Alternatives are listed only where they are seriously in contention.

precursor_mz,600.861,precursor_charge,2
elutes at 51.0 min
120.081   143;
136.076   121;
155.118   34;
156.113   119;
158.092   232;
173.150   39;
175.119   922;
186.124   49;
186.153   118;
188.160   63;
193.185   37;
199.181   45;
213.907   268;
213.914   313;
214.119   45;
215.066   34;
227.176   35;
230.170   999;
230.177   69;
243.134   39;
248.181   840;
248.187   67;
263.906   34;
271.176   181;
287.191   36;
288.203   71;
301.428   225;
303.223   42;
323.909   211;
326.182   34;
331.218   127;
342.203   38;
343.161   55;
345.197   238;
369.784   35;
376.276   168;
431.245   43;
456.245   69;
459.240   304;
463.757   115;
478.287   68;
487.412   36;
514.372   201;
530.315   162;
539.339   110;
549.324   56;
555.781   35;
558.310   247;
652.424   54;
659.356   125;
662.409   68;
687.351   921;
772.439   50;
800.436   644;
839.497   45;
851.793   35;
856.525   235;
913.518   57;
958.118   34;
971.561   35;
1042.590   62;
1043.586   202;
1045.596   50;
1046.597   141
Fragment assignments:
175.119,y1 +R
288.203,y2 +L
514.372,y4 +LI
856.525,y7 +NVE
345.197,b1 +[TMT6plex]-D
459.240,b2 +N
558.310,b3 +V
687.351,b4 +E
800.436,b5 +L
913.518,b6 +I
158.092,y1-NH3
271.176,y2-NH3
839.497,y7-NH3
431.245,a2
530.315,a3
659.356,a4
772.439,a5
186.124,int NV-CO
199.181,int LI-CO
214.119,int NV
227.176,int LI
243.134,int EL
342.203,int VEL
343.161,int NVE
456.245,int NVEL
230.170,whole tag
Candidate: [TMT6plex]-DNVELILR
Reliability: 99%
Mods: a TMT 6/10/11-plex tag on the N-terminus
Chemical formula: C50[13C]4H94N13[15N]O16
Organism: Mus musculus
Order taken from the database: none

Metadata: This one is from Mus musculus. Sample conditions: run type: fraction series; material: hippocampus; time: 12 months of age; extract: RIPA-insoluble fraction (8 M urea, 2% SDS); tmt mix: wild type and N40K transgenic; fraction: 36. Digestion was done with trypsin. Measured on Q Exactive HF (HCD).